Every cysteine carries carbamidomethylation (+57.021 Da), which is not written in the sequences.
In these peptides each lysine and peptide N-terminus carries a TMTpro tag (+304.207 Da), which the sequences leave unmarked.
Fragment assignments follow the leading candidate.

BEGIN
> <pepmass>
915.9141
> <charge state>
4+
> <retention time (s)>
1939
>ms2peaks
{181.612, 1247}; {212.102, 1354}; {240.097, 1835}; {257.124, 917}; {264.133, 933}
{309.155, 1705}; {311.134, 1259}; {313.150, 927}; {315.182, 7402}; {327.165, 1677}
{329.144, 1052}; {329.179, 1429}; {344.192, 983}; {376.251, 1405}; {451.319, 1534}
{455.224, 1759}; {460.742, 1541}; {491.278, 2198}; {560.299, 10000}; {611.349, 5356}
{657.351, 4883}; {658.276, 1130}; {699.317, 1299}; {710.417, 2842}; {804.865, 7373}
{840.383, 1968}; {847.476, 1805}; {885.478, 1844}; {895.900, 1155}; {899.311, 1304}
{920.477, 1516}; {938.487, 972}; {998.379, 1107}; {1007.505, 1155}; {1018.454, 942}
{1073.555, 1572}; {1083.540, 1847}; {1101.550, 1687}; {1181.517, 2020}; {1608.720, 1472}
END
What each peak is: 451.319 y1 +K; 611.349 y2 +C; 710.417 y3 +V; 847.476 y4 +H; 1007.505 y5 +C; 699.317 y8^2+ +TCE; 1608.720 y10 +PN; 804.865 y10^2+; 840.383 y11^2+ +A; 376.251 b1 +A; 491.278 b2 +D; 658.276 b3 +S[Phospho]; 895.900 y12-NH3^2+; 560.299 b3-H3PO4; 657.351 b4-H3PO4; 938.487 b7-H3PO4; 1018.454 b7-H2O; 1101.550 b8-H3PO4; 1181.517 b8-H2O; 212.102 int. PN; 257.124 int. QQ; 309.155 int. PTQ-H2O; 311.134 int. QAE-H2O; 313.150 int. PNT; 327.165 int. PTQ; 329.144 int. QAE; 455.224 int. PTQQ
Candidate sequences:
1. ADS[Phospho]PPPSYPTQQAEQAPNTCECHVCK	high, 99%
Chemical formula: C138[13C]14H237N38[15N]4O54PS3
Monoisotopic mass: 3659.6341 Da
Explained intensity: 72%
Cleavages seen: 11 of 25
Protein match: Protein FAM193A (FAM193A, P78312)
Precursor neutral mass: 3659.627 Da
Order not fixed by the main ion series: P4-Q15, P17-N18, T19-E21

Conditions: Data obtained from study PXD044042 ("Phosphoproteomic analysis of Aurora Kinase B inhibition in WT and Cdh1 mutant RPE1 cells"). Sample source (organism): Homo sapiens. Experimental condition: strain: RPE1; material: cells; tmt mix: wild type and Cdh1 mutant, barasertib and untreated. Proteolysis was carried out with trypsin. The instrument in this experiment was Orbitrap Eclipse; ions were fragmented by HCD.